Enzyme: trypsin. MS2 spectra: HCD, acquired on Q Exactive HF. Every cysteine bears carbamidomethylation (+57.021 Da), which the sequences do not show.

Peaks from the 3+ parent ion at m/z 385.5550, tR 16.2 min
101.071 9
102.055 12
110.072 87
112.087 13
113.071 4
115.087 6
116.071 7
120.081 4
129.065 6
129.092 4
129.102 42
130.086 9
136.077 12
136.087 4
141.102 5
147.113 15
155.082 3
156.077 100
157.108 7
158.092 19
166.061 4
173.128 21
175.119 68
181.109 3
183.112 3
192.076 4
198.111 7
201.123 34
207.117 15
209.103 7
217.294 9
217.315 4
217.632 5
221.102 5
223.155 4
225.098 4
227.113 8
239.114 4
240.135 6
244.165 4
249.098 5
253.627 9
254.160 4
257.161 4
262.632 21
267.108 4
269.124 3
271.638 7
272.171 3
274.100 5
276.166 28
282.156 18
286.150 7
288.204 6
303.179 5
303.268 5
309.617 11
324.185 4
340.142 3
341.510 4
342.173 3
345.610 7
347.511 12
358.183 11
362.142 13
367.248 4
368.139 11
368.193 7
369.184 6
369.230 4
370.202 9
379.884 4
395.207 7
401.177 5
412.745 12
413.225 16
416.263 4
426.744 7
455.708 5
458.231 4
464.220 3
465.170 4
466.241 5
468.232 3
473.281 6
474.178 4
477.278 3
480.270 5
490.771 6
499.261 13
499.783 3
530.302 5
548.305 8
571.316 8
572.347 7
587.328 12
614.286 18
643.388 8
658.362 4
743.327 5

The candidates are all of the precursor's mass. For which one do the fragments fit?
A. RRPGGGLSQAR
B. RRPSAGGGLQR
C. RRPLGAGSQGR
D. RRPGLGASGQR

B, RRPSAGGGLQR. The number of matched b and y ions is 4 for A, 12 for B, 4 for C and 6 for D.

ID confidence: 99%
Peak annotations: y1 at 175.119 | y2 at 303.179 | y3 at 416.263 | y4 at 473.281 | y5 at 530.302 | y6 at 587.328 | y7 at 658.362 | y10^2 at 499.783 | b2^2 at 157.108 | b8^2 at 370.202 | b9^2 at 426.744 | b10^2 at 490.771 | y1-17 at 158.092 | y2-17 at 286.150 | b4-17 at 480.270 | p-17^3 at 379.884 | imm(Q) at 101.071 | imm(R-17) at 112.087